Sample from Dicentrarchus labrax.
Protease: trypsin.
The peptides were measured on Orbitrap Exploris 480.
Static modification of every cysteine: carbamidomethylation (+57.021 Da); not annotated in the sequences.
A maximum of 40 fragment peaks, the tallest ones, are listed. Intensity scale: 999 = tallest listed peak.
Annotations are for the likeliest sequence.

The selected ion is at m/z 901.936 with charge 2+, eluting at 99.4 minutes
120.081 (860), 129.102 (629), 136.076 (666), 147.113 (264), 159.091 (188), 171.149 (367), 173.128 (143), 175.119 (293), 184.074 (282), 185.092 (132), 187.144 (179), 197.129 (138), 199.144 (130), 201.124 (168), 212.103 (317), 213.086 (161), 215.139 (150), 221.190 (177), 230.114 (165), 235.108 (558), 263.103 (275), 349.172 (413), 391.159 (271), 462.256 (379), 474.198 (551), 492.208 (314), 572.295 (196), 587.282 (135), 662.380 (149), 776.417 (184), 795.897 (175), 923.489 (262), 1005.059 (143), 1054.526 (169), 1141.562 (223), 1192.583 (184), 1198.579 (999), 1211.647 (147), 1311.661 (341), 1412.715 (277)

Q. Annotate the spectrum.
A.
1198.579  y11
120.081  immonium F
129.102  y1-H2O
235.108  a2
474.198  b4-H2O
349.172  y3
462.256  y4
1311.661  y12
212.103  internal QT-H2O
492.208  b4
1412.715  y13
263.103  b2
391.159  b3
147.113  y1
923.489  y8
1141.562  y10
776.417  y7
187.144  internal TL-CO
1054.526  y9
201.124  internal SI
230.114  internal QT
215.139  internal TL
662.380  y6
173.128  internal SI-CO
197.129  internal TL-H2O
587.282  b5-H2O

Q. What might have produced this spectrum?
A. DFQTLGSMFNSIISDK (confidence 99%)